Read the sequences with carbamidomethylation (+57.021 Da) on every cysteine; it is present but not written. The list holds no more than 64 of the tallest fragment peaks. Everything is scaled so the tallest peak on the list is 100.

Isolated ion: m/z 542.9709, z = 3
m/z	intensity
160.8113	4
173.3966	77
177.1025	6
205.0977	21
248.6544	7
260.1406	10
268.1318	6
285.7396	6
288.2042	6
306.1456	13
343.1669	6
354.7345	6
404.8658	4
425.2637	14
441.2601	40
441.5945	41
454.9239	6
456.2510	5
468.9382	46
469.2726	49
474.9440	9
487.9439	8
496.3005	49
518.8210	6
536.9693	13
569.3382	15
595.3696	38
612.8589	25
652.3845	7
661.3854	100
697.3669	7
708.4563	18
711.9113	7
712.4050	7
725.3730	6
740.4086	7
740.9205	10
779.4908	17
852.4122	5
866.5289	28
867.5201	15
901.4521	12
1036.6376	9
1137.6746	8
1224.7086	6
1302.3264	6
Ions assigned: 288.2042: y2 | 425.2637: y3 | 496.3005: y4 | 248.6544: y4++ | 595.3696: y5 | 708.4563: y6 | 354.7345: y6++ | 779.4908: y7 | 866.5289: y8 | 1036.6376: y10 | 518.8210: y10++ | 1137.6746: y11 | 569.3382: y11++ | 1224.7086: y12 | 612.8589: y12++ | 661.3854: y13++ | 441.2601: y13+++ | 711.9113: y14++ | 474.9440: y14+++ | 205.0977: b2 | 306.1456: b3 | 652.3845: y13-H2O++ | 901.4521: b10-H2O | 177.1025: a2 | 536.9693: precursor-H2O+++ | 441.5945: y13+++ M+1
Hits:
1. FGTPSTGLSALVAHLR: 99%
Formula: C73H119N21O21
Monoisotopic mass: 1625.8889 Da
Mass error: +1.2 ppm
Matched intensity: 64%
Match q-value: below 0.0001
Source protein: Protoporphyrinogen oxidase (hemY, A0A0D8FXA6)
Organism: Ferrimicrobium acidiphilum
Neutral mass: 1625.891 Da
Peptide ends: one end was not made by the enzyme

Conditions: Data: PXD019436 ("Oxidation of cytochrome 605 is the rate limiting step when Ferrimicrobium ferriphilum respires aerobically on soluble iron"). The biological material was derived from Ferrimicrobium acidiphilum DSM 19497. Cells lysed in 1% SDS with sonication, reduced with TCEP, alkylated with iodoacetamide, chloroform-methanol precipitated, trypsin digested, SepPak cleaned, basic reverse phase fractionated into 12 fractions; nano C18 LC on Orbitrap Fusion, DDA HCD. Experimental condition: run type: fraction series; strain: DSM 19497; material: cells; fraction: basic reverse phase fraction 05. The proteins were cleaved with trypsin. MS/MS on Orbitrap Fusion, fragmentation by HCD.